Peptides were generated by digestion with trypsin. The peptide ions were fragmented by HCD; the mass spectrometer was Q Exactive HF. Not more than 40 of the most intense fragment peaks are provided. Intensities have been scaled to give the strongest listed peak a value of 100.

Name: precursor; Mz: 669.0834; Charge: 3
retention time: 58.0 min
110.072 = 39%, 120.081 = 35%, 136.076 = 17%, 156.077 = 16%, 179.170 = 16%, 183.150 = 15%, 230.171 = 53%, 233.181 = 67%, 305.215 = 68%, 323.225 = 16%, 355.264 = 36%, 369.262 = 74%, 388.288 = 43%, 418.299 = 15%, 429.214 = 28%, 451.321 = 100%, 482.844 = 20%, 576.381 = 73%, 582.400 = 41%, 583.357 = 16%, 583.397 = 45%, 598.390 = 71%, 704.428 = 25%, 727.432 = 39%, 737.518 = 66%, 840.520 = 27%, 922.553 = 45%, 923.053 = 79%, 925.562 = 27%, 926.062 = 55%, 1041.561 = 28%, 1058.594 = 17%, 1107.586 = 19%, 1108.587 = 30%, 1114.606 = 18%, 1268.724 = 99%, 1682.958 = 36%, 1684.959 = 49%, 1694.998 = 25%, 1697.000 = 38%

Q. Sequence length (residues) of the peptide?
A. The peptide is 8 residues long.

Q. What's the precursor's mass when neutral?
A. It is 2004.228 Da, since (m/z − 1.00728) × 3 gives that value.

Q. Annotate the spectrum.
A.
m/z 451.32: y(1)
m/z 598.39: y(2)
m/z 727.43: y(3)
m/z 840.52: y(4)
m/z 1058.59: y(5)
m/z 1268.72: y(7)
m/z 737.52: b(1)
m/z 369.26: b(1)²⁺
m/z 704.43: b(6)²⁺
m/z 1041.56: y(5)-NH3
m/z 429.21: int(PLW[Dioxidation])
m/z 120.08: Imm-F
m/z 305.22: whole tag

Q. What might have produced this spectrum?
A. [TMTpro]-K[TMTpro]PLW[Dioxidation]LEFK[TMTpro]
Estimated confidence: probable, 90%

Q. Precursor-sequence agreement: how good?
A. Since the calculated m/z is 669.0816, the error works out to +2.7 ppm.

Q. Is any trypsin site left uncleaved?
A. Missed sites: 0.

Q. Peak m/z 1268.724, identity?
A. Peak m/z 1268.724 -> y(7): the last 7 residues (PLWLEFK), charge 1+.